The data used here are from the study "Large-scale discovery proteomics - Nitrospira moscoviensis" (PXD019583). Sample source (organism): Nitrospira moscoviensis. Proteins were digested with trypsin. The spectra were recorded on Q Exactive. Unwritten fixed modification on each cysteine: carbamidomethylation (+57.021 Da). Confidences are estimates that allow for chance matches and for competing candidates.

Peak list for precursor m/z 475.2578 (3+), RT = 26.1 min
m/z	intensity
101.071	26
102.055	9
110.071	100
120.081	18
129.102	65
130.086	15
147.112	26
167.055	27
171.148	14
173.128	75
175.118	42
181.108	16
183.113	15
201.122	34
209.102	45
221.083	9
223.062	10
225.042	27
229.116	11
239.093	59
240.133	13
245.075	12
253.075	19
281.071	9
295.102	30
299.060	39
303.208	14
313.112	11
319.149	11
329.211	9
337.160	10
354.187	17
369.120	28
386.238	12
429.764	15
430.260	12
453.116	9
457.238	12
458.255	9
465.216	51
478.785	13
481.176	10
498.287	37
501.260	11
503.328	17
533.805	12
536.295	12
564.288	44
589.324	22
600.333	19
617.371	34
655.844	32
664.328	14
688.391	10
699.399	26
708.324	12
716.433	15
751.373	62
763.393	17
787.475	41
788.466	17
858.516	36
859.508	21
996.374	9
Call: LDEAHAAVNSLKR
ID confidence: confident, 99%
Modified residues: none
Precursor mass error: -4.5 ppm
Explained intensity: 35%
Bond coverage: 11 of 12
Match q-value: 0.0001
Order not shown by the fragments: S10-L11
Explained peaks: y1 = 175.118; y2 = 303.208; y4 = 503.328; y5 = 617.371; y6 = 716.433; y7 = 787.475; y8 = 858.516; y8^2+ = 429.764; y9^2+ = 498.287; y10^2+ = 533.805; y12^2+ = 655.844; b2 = 229.116; b6^2+ = 319.149; b7 = 708.324; y5-NH3 = 600.333; y6-NH3 = 699.399; y11-H2O^2+ = 589.324; a2 = 201.122; immonium E = 102.055; immonium H = 110.071